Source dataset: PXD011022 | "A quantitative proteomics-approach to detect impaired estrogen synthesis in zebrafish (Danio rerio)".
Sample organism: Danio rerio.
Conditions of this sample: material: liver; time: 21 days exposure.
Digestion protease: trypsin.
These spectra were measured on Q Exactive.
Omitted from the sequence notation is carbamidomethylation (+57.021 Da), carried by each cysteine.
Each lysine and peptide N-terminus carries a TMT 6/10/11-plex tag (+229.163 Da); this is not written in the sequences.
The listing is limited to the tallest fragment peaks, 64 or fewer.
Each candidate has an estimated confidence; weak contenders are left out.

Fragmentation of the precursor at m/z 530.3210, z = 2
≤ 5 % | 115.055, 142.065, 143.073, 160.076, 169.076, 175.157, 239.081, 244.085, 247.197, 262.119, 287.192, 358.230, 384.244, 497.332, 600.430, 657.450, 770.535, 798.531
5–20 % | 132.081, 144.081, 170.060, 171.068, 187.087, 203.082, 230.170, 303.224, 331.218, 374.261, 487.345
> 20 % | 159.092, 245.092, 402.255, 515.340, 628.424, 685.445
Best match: TAILGLWG
Confidence: 99%
Could also be: none
Calculated monoisotopic mass: 1058.6327 Da
Matched intensity: 75%
Bonds covered: 6 of 7
Order not shown by the fragments: W7-G8
Ions assigned:
  159.092 imm W
  230.170 tag ion
  262.119 y2
  303.224 a1
  331.218 b1
  374.261 a2
  384.244 b2-H2O
  402.255 b2
  487.345 a3
  497.332 b3-H2O
  515.340 b3
  600.430 a4
  628.424 b4
  657.450 a5
  685.445 b5
  770.535 a6
  798.531 b6